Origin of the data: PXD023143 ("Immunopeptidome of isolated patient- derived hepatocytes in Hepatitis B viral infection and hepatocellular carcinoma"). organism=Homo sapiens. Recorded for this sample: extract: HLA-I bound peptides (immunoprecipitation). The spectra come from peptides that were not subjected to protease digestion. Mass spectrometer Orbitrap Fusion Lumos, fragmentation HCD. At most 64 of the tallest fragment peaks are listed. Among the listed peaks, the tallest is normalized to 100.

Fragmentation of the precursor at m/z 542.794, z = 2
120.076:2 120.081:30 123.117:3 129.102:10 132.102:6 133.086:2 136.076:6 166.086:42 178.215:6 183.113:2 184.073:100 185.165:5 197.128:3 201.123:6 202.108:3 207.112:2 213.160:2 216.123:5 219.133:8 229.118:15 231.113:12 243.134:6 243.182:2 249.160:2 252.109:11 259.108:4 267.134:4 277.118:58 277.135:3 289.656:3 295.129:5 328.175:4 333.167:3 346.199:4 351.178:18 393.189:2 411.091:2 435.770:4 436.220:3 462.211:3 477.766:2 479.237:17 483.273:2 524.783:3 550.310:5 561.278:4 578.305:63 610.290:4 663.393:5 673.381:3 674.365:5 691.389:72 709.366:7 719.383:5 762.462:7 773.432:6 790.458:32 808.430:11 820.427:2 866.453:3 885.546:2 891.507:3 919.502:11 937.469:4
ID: NHVQVLVEF
Certainty: confident
Mods: none; Monoisotopic mass: 1083.5713 Da; Bonds covered: 7 of 8; From protein: Bile acid receptor (NR1H4, Q96RI1); Stretches of unproven order: N1-H2
Identified fragments: imm. F (120.081), y1 (166.086), internal VL-CO (185.165), internal VE-CO (201.123), internal VL (213.160), internal VE (229.118), b2 (252.109), y2-H2O (277.118), b5++ (289.656), y2 (295.129), b3-H2O (333.167), b6++ (346.199), b3 (351.178), b4-NH3 (462.211), b4 (479.237), a5 (550.310), b5-NH3 (561.278), b5 (578.305), a6 (663.393), b6-H2O (673.381), b6-NH3 (674.365), b6 (691.389), a7 (762.462), b7-NH3 (773.432), b7 (790.458), a8 (891.507), b8 (919.502)